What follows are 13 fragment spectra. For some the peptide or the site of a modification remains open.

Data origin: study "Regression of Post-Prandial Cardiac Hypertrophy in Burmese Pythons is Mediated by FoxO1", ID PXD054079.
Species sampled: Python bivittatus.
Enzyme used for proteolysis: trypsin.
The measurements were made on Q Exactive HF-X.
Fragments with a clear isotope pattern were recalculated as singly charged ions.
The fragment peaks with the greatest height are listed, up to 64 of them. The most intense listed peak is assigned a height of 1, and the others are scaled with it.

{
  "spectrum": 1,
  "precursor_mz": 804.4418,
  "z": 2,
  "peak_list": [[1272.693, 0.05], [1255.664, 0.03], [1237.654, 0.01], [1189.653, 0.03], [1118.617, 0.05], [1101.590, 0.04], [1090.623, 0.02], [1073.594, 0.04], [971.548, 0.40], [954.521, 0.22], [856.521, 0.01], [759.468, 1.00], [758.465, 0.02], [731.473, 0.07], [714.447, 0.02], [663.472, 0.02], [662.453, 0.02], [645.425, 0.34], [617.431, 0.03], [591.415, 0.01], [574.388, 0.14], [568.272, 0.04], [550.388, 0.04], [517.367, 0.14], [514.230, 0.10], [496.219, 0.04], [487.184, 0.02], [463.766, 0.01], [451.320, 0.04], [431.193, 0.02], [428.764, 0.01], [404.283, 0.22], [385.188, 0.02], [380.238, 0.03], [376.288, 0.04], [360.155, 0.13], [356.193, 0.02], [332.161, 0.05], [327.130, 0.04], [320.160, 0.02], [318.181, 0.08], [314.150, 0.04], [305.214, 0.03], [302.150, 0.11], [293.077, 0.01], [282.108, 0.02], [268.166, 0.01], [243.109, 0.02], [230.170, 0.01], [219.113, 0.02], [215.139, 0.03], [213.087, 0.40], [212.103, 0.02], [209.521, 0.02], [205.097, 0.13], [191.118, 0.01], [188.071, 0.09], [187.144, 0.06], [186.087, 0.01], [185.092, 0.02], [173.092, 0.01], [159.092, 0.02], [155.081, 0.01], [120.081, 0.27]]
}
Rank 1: (tmtpro)-VLGANPDFATLW
ID confidence: 99%
Error: +0.7 ppm; Bonds covered: 11 of 11; Measured neutral mass: 1606.869 Da
Assigned peaks:
120.081  imm(F)
155.081  int(AT-H2O)
159.092  imm(W)
173.092  int(AT)
185.092  int(PD-CO)
186.087  int(AN)
187.144  int(TL-CO)
191.118  int(FA-CO)
205.097  y1+
212.103  int(NP)
213.087  int(PD)
215.139  int(TL)
219.113  int(FA)
243.109  int(GAN)
302.150  int(FAT-H2O)
305.214  intact tag
318.181  y2+
320.160  int(FAT)
327.130  int(NPD)
356.193  int(LGAN)
360.155  int(PDF)
376.288  a1+
404.283  b1+
431.193  int(PDFA)
517.367  b2+
574.388  b3+
617.431  a4+
645.425  b4+
731.473  a5+
759.468  b5+
856.521  b6+
954.521  b7-NH3+
971.548  b7+
1090.623  a8+
1101.590  b8-NH3+
1118.617  b8+
1189.653  b9+
1272.693  b10-H2O+

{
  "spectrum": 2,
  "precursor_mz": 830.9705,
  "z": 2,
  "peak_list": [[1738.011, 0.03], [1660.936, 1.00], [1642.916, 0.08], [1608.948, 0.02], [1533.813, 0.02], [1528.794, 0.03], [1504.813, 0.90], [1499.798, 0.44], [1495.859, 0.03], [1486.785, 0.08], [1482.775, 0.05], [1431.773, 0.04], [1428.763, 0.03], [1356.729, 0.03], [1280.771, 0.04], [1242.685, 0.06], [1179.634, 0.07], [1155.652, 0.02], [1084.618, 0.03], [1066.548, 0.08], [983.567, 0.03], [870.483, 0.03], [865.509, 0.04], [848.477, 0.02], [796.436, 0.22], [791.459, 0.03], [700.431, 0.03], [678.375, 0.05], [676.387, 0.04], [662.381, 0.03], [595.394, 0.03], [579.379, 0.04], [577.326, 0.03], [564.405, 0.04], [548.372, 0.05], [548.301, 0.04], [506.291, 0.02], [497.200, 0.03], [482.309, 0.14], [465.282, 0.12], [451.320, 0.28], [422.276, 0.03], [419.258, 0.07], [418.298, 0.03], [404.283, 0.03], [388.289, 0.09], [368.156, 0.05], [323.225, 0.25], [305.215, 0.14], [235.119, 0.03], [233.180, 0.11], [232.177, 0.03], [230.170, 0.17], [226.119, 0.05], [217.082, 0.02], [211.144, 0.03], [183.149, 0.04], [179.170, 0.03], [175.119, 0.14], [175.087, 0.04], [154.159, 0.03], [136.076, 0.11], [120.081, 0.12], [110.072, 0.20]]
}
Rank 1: (tmtpro)-NSATLGW(diox)LPPLR
ID confidence: 90%
Error: -0.3 ppm; Bonds covered: 9 of 11; Measured neutral mass: 1659.926 Da
Assigned peaks:
175.119  y1+
305.215  intact tag
419.258  b1+
465.282  y4-NH3+
482.309  y4+
506.291  b2+
577.326  b3+
595.394  y5+
678.375  b4+
791.459  b5+
796.436  y6-NH3+
848.477  b6+
870.483  y7+
983.567  y8+
1066.548  b7+
1084.618  y9+
1155.652  y10+
1179.634  b8+
1242.685  y11+
1660.936  precursor+

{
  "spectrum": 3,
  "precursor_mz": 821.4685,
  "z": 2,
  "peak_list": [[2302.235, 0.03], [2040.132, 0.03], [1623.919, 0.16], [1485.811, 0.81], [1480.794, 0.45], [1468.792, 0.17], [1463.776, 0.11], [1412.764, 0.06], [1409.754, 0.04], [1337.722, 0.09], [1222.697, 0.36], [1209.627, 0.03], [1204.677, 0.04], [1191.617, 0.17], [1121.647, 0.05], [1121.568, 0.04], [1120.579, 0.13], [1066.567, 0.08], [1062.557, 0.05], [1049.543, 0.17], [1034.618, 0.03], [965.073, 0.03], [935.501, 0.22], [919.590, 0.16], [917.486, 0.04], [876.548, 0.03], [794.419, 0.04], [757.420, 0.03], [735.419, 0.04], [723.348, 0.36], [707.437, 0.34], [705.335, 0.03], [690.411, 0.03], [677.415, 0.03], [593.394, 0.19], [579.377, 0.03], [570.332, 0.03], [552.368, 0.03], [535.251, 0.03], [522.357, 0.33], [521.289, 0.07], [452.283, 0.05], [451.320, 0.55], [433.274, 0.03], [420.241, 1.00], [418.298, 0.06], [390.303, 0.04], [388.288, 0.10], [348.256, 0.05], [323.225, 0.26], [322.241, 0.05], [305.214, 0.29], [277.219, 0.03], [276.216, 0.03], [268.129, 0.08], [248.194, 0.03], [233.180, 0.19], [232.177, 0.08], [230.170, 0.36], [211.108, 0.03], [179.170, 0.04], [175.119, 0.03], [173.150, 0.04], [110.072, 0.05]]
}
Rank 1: (tmtpro)-N(deam)TSDVINAAK(tmtpro)
ID confidence: 99%
Error: -0.4 ppm; Bonds covered: 8 of 9; Measured neutral mass: 1640.922 Da
Assigned peaks:
305.214  intact tag
420.241  b1+
451.320  y1+
521.289  b2+
522.357  y2+
593.394  y3+
690.411  y4-NH3+
705.335  b4-H2O+
707.437  y4+
723.348  b4+
917.486  b6-H2O+
919.590  y6+
935.501  b6+
1034.618  y7+
1049.543  b7+
1120.579  b8+
1121.647  y8+
1191.617  b9+
1204.677  y9-H2O+
1222.697  y9+

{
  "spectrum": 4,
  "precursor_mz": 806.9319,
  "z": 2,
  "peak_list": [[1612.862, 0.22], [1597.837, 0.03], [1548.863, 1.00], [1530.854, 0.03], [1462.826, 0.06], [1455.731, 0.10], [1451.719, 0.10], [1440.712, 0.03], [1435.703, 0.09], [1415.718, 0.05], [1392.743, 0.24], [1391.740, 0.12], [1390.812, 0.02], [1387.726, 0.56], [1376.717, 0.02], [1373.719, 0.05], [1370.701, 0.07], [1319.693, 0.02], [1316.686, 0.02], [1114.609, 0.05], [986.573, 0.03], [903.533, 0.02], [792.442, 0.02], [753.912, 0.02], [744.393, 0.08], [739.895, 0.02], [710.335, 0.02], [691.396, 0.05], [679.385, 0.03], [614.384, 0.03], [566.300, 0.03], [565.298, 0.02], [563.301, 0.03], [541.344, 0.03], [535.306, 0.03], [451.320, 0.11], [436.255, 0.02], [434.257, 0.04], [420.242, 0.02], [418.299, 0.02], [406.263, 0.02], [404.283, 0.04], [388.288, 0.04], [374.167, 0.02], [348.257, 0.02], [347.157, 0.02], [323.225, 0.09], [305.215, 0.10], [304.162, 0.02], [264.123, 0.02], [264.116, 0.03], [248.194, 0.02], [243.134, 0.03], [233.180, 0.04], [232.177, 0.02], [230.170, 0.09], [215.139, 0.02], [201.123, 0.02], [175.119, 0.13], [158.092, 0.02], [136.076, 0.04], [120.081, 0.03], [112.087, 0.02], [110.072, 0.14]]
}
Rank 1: (tmtpro)-EEM(ox)VLSVLSER via the M+1 peak
ID confidence: 45%
Other candidates: none of these [55%]
Measured neutral mass: 1611.849 Da (M+1 peak)
Assigned peaks:
112.087  imm(R-NH3)
158.092  y1-NH3+
175.119  y1+
304.162  y2+
305.215  intact tag
374.167  y3-NH3+
406.263  a1+
434.257  b1+
535.306  a2+
563.301  b2+
710.335  b3+
1114.609  y10-CH4SO+

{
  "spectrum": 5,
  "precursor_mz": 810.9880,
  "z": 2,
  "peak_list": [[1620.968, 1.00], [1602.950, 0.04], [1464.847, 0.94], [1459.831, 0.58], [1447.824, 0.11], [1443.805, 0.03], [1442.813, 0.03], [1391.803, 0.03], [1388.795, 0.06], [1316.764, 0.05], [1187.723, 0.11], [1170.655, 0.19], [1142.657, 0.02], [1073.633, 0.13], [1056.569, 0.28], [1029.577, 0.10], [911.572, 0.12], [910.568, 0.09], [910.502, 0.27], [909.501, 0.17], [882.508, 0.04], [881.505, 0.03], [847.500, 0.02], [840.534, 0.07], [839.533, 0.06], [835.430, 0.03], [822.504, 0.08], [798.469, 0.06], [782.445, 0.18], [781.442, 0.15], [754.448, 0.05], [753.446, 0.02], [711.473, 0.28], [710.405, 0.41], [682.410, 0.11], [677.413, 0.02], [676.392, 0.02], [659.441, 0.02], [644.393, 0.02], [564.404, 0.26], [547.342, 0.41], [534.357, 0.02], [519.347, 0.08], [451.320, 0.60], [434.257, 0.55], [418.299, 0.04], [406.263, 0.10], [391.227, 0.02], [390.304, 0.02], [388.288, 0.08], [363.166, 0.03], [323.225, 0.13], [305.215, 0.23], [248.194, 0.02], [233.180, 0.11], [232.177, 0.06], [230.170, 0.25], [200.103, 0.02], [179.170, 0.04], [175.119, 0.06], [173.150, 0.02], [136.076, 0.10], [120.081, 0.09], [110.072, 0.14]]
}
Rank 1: (tmtpro)-ELYAQFLK(tmtpro) via the M+1 peak
ID confidence: 99%
Bonds covered: 7 of 7; Measured neutral mass: 1619.961 Da (M+1 peak)
Assigned peaks:
120.081  imm(F)
136.076  imm(Y)
200.103  int(AQ)
305.215  intact tag
363.166  int(YAQ)
406.263  a1+
434.257  b1+
451.320  y1+
519.347  a2+
547.342  b2+
564.404  y2+
682.410  a3+
710.405  b3+
711.473  y3+
753.446  a4+
754.448  a4+ isotope
781.442  b4+
782.445  b4+ isotope
822.504  y4-NH3+
839.533  y4+
840.534  y4+ isotope
881.505  a5+
882.508  a5+ isotope
909.501  b5+
910.502  b5+ isotope
910.568  y5+
911.572  y5+ isotope
1056.569  b6+
1073.633  y6+

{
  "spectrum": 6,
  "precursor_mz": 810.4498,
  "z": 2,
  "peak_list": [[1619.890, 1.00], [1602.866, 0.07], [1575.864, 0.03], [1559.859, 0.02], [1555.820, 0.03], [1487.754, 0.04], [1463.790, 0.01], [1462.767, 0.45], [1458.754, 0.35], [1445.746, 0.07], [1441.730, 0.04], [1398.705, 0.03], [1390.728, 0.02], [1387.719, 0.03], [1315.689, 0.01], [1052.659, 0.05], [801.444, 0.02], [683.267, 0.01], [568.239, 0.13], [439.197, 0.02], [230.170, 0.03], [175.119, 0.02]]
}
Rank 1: (tmtpro)-TK(tmtpro)VDEM(diox)TR
ID confidence: 40%
Other candidates: none of these [60%]
Measured neutral mass: 1618.885 Da
Assigned peaks:
175.119  y1+
439.197  y3+
568.239  y4+
683.267  y5+
801.444  precursor-H2O++
1052.659  b4+
1619.890  precursor+

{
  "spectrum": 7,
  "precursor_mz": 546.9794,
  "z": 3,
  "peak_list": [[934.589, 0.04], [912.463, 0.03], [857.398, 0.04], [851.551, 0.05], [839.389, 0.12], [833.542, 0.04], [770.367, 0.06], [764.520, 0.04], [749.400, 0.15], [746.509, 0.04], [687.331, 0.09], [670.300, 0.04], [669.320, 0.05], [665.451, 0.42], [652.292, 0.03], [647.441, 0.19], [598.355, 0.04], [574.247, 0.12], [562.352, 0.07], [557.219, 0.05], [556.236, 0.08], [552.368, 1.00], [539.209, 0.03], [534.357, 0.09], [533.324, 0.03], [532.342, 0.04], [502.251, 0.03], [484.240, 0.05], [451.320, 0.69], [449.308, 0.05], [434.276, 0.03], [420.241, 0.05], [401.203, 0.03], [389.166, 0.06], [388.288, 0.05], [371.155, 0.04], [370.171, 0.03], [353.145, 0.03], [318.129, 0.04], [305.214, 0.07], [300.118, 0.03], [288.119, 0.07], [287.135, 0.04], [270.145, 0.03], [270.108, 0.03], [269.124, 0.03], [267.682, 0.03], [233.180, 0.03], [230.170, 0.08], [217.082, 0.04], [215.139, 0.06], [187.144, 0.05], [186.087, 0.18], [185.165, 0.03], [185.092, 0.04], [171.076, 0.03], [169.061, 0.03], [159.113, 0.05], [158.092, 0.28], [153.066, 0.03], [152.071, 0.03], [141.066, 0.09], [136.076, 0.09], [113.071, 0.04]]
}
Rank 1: NATTDALTSVLTK(tmtpro)
ID confidence: 99%
Error: +0.2 ppm; Bonds covered: 9 of 12; Measured neutral mass: 1637.916 Da
Assigned peaks:
158.092  a2+
169.061  b2-NH3+
186.087  b2+
187.144  int(LT-CO)
215.139  int(LT)
217.082  int(TD)
267.682  y2-H2O++
269.124  b3-H2O+
270.108  b3-NH3+
287.135  b3+
288.119  int(TDA)
300.118  int(TTD-H2O)
305.214  intact tag
318.129  int(TTD)
370.171  b4-H2O+
371.155  b4-NH3+
389.166  int(ATTD)
401.203  int(TDAL)
451.320  y1+
534.357  y2-H2O+
552.368  y2+
556.236  b6-H2O+
557.219  b6-NH3+
574.247  b6+
647.441  y3-H2O+
665.451  y3+
669.320  b7-H2O+
670.300  b7-NH3+
687.331  b7+
746.509  y4-H2O+
764.520  y4+
770.367  b8-H2O+
833.542  y5-H2O+
851.551  y5+
857.398  b9-H2O+
934.589  y6-H2O+

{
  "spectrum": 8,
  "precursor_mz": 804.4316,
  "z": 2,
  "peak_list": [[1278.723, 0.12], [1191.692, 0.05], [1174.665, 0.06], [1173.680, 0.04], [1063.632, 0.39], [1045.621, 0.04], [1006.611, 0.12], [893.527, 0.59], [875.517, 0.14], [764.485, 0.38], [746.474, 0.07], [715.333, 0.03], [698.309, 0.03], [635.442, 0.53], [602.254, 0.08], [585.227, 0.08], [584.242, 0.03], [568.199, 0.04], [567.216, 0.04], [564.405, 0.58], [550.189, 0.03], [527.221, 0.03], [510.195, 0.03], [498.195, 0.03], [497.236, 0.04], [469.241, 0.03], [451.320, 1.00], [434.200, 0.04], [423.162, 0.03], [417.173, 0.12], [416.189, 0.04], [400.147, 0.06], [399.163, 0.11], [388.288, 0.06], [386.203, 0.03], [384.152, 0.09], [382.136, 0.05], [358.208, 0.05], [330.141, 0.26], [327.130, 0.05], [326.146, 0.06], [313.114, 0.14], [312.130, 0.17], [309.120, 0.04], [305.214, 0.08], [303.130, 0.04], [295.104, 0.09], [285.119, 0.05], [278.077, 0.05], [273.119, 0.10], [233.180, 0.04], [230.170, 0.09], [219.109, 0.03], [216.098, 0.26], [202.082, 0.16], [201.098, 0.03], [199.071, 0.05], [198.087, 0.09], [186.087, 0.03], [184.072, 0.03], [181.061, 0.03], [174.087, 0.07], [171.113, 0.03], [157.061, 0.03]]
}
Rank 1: NSQSQGIEEALK(tmtpro)
ID confidence: 99%
Error: -0.0 ppm; Bonds covered: 10 of 11; Measured neutral mass: 1606.849 Da
Assigned peaks:
171.113  int(GI)
174.087  a2+
184.072  b2-H2O+
186.087  int(QG)
198.087  int(SQ-H2O)
202.082  b2+
216.098  int(SQ)
273.119  int(SQG)
285.119  int(SQS-H2O)
303.130  int(SQS)
305.214  intact tag
312.130  b3-H2O+
313.114  b3-NH3+
330.141  b3+
386.203  int(SQGI)
399.163  b4-H2O+
400.147  b4-NH3+
417.173  b4+
451.320  y1+
527.221  b5-H2O+
564.405  y2+
584.242  b6-H2O+
585.227  b6-NH3+
602.254  b6+
635.442  y3+
698.309  b7-NH3+
715.333  b7+
746.474  y4-H2O+
764.485  y4+
875.517  y5-H2O+
893.527  y5+
1006.611  y6+
1045.621  y7-H2O+
1063.632  y7+
1173.680  y8-H2O+
1174.665  y8-NH3+
1191.692  y8+
1278.723  y9+

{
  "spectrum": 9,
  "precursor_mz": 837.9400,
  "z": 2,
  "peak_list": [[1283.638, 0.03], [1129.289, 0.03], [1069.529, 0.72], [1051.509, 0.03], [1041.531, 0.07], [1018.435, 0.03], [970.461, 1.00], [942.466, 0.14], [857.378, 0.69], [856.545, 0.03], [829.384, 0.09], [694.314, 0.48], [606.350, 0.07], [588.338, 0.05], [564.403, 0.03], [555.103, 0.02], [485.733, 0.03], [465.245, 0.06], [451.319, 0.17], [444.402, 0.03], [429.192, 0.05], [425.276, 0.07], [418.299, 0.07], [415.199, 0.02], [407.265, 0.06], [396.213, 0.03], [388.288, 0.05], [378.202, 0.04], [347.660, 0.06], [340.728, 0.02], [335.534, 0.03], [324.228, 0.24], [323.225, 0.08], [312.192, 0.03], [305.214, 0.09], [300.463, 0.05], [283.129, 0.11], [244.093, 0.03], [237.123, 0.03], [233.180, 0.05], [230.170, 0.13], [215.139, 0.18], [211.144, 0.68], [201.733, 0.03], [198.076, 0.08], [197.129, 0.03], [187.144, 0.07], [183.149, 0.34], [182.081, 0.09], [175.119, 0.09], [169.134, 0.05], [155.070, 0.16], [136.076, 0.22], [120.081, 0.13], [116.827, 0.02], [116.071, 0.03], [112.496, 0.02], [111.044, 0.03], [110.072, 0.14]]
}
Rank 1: (tmtpro)-C(cam)NDYLVPLLTY
ID confidence: 99%
Error: -0.3 ppm; Bonds covered: 8 of 10; Measured neutral mass: 1673.865 Da
Assigned peaks:
136.076  imm(Y)
169.134  int(VP-CO)
182.081  y1+
183.149  int(PL-CO)
187.144  int(LT-CO)
197.129  int(VP)
211.144  int(PL)
215.139  int(LT)
283.129  y2+
305.214  intact tag
324.228  int(PLL)
378.202  y3-H2O+
396.213  y3+
425.276  int(PLLT)
465.245  b1+
588.338  y5-H2O+
606.350  y5+
694.314  b3+
829.384  a4+
857.378  b4+
942.466  a5+
970.461  b5+
1041.531  a6+
1069.529  b6+

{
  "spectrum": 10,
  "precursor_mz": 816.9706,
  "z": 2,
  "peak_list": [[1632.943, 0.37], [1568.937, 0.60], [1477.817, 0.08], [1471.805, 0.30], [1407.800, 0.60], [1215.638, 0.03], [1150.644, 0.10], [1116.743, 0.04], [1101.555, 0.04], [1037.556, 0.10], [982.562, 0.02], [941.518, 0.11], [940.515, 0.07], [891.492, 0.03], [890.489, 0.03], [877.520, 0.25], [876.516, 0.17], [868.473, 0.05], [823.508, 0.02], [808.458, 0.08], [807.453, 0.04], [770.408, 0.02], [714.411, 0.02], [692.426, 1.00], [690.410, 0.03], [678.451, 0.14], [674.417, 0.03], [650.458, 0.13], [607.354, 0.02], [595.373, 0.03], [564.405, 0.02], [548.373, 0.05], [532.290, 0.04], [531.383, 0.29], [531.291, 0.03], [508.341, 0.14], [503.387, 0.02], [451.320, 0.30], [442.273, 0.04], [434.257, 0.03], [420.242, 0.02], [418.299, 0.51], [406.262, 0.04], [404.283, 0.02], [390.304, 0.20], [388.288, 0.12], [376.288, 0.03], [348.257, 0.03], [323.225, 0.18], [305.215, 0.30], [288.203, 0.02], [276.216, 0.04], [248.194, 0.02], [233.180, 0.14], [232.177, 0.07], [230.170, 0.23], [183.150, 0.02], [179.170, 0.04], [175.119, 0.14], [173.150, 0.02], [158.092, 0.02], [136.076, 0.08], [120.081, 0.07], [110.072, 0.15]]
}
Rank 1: (tmtpro)-ILFM(ox)DPSGK(tmtpro) via the M+1 peak
ID confidence: 99%
Bonds covered: 8 of 8; Measured neutral mass: 1631.927 Da (M+1 peak)
Assigned peaks:
120.081  imm(F)
305.215  intact tag
390.304  a1+
418.299  b1+
451.320  y1+
503.387  a2+
508.341  y2+
531.383  b2+
595.373  y3+
650.458  a3+
674.417  y4-H2O+
678.451  b3+
692.426  y4+
807.453  y5+
808.458  y5+ isotope
876.516  b5-CH4SO+
877.520  b5-CH4SO+ isotope
890.489  y6-CH4SO+
891.492  y6-CH4SO+ isotope
940.515  b5+
941.518  b5+ isotope
1037.556  y7-CH4SO+
1101.555  y7+
1150.644  y8-CH4SO+

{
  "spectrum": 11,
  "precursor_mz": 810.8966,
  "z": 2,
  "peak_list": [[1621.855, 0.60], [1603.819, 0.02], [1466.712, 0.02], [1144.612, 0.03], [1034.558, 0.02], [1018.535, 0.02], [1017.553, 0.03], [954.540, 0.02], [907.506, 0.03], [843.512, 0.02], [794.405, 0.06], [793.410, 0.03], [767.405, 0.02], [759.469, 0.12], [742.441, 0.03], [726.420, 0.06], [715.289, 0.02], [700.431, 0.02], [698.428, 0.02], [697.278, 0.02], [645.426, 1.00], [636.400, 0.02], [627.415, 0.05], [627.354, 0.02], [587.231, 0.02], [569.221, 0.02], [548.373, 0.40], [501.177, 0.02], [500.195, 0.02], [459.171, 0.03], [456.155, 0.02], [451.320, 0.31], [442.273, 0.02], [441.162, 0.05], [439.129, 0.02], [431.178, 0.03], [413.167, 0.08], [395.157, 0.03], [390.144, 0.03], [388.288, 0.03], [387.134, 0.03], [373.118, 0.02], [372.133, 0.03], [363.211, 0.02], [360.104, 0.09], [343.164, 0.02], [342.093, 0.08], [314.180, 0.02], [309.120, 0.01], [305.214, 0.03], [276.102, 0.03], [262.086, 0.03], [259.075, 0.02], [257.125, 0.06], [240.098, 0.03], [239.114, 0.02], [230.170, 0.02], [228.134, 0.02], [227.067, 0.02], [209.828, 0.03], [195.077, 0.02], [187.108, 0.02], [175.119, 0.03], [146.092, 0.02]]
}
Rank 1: EDDVQQM(ox)NPPK(tmtpro)
ID confidence: 99%
Error: +0.0 ppm; Bonds covered: 8 of 10; Measured neutral mass: 1619.779 Da
Assigned peaks:
227.067  b2-H2O+
228.134  int(VQ)
257.125  int(QQ)
262.086  int(M(ox)N)
276.102  int(QM(ox))
305.214  intact tag
342.093  b3-H2O+
343.164  int(DVQ)
360.104  b3+
390.144  int(QM(ox)N)
431.178  a4+
441.162  b4-H2O+
451.320  y1+
459.171  b4+
548.373  y2+
569.221  b5-H2O+
587.231  b5+
627.415  y3-H2O+
645.426  y3+
697.278  b6-H2O+
715.289  b6+
742.441  y4-NH3+
759.469  y4+
1034.558  y6+

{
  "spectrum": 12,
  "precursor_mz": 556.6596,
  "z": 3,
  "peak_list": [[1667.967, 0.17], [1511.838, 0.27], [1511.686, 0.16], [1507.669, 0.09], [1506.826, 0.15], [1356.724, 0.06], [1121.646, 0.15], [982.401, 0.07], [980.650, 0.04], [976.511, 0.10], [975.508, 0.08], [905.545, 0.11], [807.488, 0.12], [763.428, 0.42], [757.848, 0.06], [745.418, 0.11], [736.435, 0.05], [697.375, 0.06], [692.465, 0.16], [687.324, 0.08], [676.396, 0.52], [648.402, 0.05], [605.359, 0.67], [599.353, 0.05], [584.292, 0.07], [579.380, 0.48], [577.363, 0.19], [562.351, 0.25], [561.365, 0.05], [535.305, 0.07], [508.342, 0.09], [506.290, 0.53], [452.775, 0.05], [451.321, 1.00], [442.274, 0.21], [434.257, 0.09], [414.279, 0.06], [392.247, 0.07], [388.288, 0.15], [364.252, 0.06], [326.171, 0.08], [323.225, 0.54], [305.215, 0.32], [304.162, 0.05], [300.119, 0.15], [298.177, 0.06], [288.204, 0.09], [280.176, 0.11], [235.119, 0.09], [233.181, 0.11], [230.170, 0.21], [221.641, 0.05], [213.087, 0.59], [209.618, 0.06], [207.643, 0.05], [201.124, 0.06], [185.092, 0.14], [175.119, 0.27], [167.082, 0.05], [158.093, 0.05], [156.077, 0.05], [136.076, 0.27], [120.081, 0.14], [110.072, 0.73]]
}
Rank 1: (tmtpro)-SNVASPDIQK(tmtpro) via the M+1 peak
ID confidence: 99%
Bonds covered: 9 of 9; Measured neutral mass: 1666.957 Da (M+1 peak)
Assigned peaks:
167.082  int(SP-H2O)
185.092  int(SP)
213.087  int(PD)
300.119  int(SPD)
305.215  intact tag
326.171  int(PDI)
364.252  a1+
392.247  b1+
451.321  y1+
452.775  y5++
506.290  b2+
561.365  y2-H2O+
562.351  y2-NH3+
577.363  a3+
579.380  y2+
605.359  b3+
648.402  a4+
676.396  b4+
692.465  y3+
745.418  b5-H2O+
763.428  b5+
807.488  y4+
975.508  b7+
976.511  b7+ isotope

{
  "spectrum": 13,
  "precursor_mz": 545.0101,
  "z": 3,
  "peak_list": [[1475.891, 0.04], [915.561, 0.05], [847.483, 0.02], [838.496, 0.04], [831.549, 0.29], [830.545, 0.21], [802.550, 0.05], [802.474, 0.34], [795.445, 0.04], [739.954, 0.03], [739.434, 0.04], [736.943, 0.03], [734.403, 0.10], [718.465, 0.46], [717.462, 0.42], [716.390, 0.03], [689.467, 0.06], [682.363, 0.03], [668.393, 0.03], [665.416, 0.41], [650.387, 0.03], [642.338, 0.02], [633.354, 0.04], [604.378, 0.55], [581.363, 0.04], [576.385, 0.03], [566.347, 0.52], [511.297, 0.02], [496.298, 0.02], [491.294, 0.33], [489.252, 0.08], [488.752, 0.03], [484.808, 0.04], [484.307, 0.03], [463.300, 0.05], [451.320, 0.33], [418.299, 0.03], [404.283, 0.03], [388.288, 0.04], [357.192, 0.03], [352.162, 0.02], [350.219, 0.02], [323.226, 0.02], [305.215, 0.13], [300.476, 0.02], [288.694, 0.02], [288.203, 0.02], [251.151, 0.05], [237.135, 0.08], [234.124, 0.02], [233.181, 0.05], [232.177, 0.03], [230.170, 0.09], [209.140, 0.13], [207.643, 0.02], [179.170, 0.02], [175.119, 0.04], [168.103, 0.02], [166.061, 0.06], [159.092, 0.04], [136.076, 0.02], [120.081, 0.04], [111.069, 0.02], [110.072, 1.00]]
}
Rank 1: (tmtpro)-WLLIHVDK(tmtpro) via the M+1 peak
ID confidence: 99%
Bonds covered: 7 of 7; Measured neutral mass: 1632.008 Da (M+1 peak)
Assigned peaks:
110.072  imm(H)
159.092  imm(W)
209.140  int(HV-CO)
237.135  int(HV)
251.151  int(IH)
305.215  intact tag
350.219  int(IHV)
352.162  int(HVD)
451.320  y1+
463.300  a1+
484.307  b5++
484.808  b5++ isotope
491.294  b1+
566.347  y2+
576.385  a2+
604.378  b2+
665.416  y3+
689.467  a3+
717.462  b3+
718.465  b3+ isotope
802.474  y4+
802.550  a4+
830.545  b4+
831.549  b4+ isotope
915.561  y5+